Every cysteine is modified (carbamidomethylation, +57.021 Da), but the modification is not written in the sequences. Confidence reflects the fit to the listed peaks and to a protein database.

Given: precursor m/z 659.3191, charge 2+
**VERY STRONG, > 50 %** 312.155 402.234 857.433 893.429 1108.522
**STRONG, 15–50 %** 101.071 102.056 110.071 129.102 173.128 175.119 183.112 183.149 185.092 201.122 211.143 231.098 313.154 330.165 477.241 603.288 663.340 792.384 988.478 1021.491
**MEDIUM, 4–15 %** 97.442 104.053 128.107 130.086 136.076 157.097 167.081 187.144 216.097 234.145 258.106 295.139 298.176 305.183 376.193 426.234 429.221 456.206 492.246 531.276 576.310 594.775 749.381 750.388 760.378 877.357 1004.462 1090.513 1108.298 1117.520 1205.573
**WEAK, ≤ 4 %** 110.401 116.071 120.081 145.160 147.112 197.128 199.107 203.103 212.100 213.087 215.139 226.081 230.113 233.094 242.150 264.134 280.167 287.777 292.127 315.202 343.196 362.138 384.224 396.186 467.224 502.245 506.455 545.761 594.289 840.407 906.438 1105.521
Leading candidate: VTEMPTQEPASK - 99%
Modified residues: none
Molecular formula: C55H92N14O21S
Precursor mass error: -3.5 ppm
Bond coverage: 9 of 11
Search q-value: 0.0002
Precursor neutral mass: 1316.624 Da
Order not shown by the fragments: V1-T2, T6-Q7
Assignments:
| m/z | ion |
|---|---|
| 147.112 | y1 |
| 234.145 | y2 |
| 305.183 | y3 |
| 402.234 | y4 |
| 531.276 | y5 |
| 760.378 | y7 |
| 857.433 | y8 |
| 429.221 | y8 2+ |
| 988.478 | y9 |
| 1117.520 | y10 |
| 201.122 | b2 |
| 330.165 | b3 |
| 129.102 | y1-H2O |
| 130.086 | y1-NH3 |
| 384.224 | y4-H2O |
| 840.407 | y8-NH3 |
| 183.112 | b2-H2O |
| 312.155 | b3-H2O |
| 173.128 | a2 |
| 362.138 | int(TEM) |
| 456.206 | int(PTQE) |
| 101.071 | imm(Q) |
| 102.056 | imm(E) |
| 104.053 | imm(M) |

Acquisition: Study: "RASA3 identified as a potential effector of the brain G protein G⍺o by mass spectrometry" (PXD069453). The sample comes from Mus musculus. Peptides were generated by digestion with trypsin. Instrument for these spectra: Q Exactive Plus.